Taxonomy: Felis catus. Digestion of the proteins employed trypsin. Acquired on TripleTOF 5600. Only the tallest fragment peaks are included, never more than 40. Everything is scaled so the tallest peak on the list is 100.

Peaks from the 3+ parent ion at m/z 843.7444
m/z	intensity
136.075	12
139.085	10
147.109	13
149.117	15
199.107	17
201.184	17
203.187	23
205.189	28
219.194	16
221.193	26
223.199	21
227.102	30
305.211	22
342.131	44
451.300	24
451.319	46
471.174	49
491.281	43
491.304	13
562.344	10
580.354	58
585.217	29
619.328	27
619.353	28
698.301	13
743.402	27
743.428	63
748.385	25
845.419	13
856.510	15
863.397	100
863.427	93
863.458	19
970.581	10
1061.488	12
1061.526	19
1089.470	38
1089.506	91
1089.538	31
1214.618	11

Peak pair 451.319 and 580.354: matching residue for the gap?
That is a gap of 129.035, so it matches glutamate (E) (residue mass 129.043).

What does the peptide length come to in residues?
It contains 15 residues.

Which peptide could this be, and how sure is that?
[+304.2054]-WQEDPEPEDENLYEK[+304.2054]
Match confidence: firm

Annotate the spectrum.
- Y immonium, 136.08
- tag ion, 305.21
- internal EDP, 342.13
- y1, 451.32
- internal EDPE, 471.17
- y2-H2O, 562.34
- y2, 580.35
- internal PEDEN, 585.22
- b2, 619.35
- internal PEDENL, 698.30
- y3, 743.43
- b3, 748.39
- b4-H2O, 845.42
- y4, 856.51
- b4, 863.43
- a6, 1061.53
- b6, 1089.51
- y7, 1214.62

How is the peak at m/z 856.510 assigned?
m/z 856.510 is assigned as y4, that is, the last 4 residues (LYEK), charge 1+.

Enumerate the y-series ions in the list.
y1, y2, y3, y4 and y7.